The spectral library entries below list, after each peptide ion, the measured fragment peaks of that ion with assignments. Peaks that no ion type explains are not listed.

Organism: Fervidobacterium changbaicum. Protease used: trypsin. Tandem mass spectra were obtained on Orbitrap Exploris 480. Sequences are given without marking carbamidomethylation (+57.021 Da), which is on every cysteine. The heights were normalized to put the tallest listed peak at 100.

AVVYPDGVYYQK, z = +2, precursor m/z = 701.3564
• 129.102 <22> [y1-H2O]
• 130.087 <8> [y1-NH3]
• 136.076 <56> [Y immonium]
• 143.118 <48> [a2]
• 147.113 <22> [y1]
• 171.113 <100> [b2]
• 213.086 <6> [int(PD)]
• 270.181 <58> [b3]
• 275.171 <6> [y2]
• 369.178 <11> [int(PDGV)]
• 438.236 <16> [y3]
• 485.236 <22> [y8 2+]
• 532.240 <18> [int(PDGVY)]
• 601.295 <19> [y4]
• 695.304 <15> [int(PDGVYY)]
• 757.392 <23> [y6]
• 872.416 <12> [y7]
• 969.466 <81> [y8]
• 1132.534 <22> [y9]
Match confidence: high

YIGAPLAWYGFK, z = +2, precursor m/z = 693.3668
• 120.081 <17> [F immonium]
• 129.102 <11> [y1-H2O]
• 136.075 <100> [Y immonium]
• 143.118 <5> [int(IG-CO)]
• 147.113 <6> [y1]
• 157.134 <7> [int(LA-CO)]
• 171.112 <8> [int(IG)]
• 183.149 <11> [int(PL-CO)]
• 185.128 <10> [int(LA)]
• 211.144 <6> [int(PL)]
• 226.119 <6> [int(GAP)]
• 249.159 <95> [a2]
• 277.154 <19> [b2]
• 282.182 <11> [int(APL)]
• 334.176 <41> [b3]
• 351.203 <8> [y3]
• 491.263 <6> [y8 2+]
• 514.261 <20> [y4]
• 700.334 <13> [y5]
• 771.376 <13> [y6]
• 981.510 <51> [y8]
• 1109.580 <37> [y10]
Match confidence: high

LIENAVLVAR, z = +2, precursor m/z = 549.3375
• 158.092 <8> [y1-NH3]
• 175.119 <32> [y1]
• 199.180 <83> [a2]
• 227.175 <23> [b2]
• 244.093 <6> [int(EN)]
• 345.225 <7> [y3]
• 458.308 <24> [y4]
• 557.377 <21> [y5]
• 628.412 <15> [y6]
• 742.458 <36> [y7]
• 854.479 <11> [y8-NH3]
• 871.498 <100> [y8]
• 984.583 <8> [y9]
Match confidence: high

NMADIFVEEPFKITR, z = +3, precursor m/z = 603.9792
• 120.081 <100> [F immonium]
• 175.119 <13> [y1]
• 201.123 <30> [int(DI-CO)]
• 218.096 <66> [a2]
• 219.150 <31> [int(FV-CO)]
• 229.064 <16> [b2-NH3]
• 229.118 <32> [int(DI)]
• 246.091 <44> [b2]
• 247.144 <25> [int(FV)]
• 261.160 <13> [int(IF)]
• 300.156 <34> [int(ADI)]
• 376.188 <24> [int(DIF)]
• 381.236 <15> [y6 2+]
• 389.250 <13> [y3]
• 436.753 <22> [y7-H2O 2+]
• 559.814 <33> [y9 2+]
• 633.350 <41> [y10 2+]
• 761.466 <98> [y6]
• 890.509 <35> [y7]
• 1019.550 <89> [y8]
• 1265.689 <22> [y10]
Match confidence: high

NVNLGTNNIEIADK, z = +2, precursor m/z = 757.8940
• 129.102 <19> [y1-H2O]
• 186.124 <100> [a2]
• 200.139 <28> [int(NL-CO)]
• 214.118 <62> [b2]
• 228.133 <20> [int(NL)]
• 262.139 <13> [y2]
• 328.160 <36> [b3]
• 333.175 <23> [y3]
• 446.259 <14> [y4]
• 575.297 <22> [y5]
• 802.425 <12> [y7]
• 916.467 <15> [y8]
• 1056.529 <16> [y10-H2O]
• 1074.541 <69> [y10]
• 1187.611 <19> [y11]
• 1301.653 <26> [y12]
Match confidence: high